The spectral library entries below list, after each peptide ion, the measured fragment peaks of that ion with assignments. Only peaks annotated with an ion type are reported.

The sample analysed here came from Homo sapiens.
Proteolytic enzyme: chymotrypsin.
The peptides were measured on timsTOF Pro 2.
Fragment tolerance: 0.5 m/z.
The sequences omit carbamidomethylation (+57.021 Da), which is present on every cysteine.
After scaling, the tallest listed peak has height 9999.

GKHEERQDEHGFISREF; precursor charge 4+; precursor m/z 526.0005
639.31[9999] <y15+++>, 651.36[7601] <y5>, 538.29[4487] <y4>, 855.44[2926] <y7>, 490.76[2391] <b8++>
623.80[2391] <b10++>, 435.23[1522] <b4-NH3 or b11+++>, 798.42[1433] <y6>, 856.44[1192] <y7 isotope>, 561.30[927] <y9++>
725.84[719] <b12++>
Confidence in the match: 0.99

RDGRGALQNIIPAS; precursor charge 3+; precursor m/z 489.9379
597.86[9999] <b11++>, 541.32[6928] <b10++>, 484.78[2566] <b9++>, 681.90[1225] <b13++>
Confidence in the match: 0.99

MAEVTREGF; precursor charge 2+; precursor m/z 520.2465
837.42[9999] <y7>, 708.38[5849] <y6>, 908.44[5795] <y8>, 838.42[4270] <y7 isotope>, 609.32[3989] <y5>
909.45[2391] <y8 isotope>, 332.16[2010] <b3>, 610.32[1905] <y5 isotope>, 591.38[1748] <y5-H2O>, 709.38[1675] <y6 isotope>
819.41[1554] <y7-H2O>, 874.42[750] <b8>, 789.43[535] <a7>, 508.27[447] <y4>, 403.23[438] <a4>
Confidence in the match: 0.99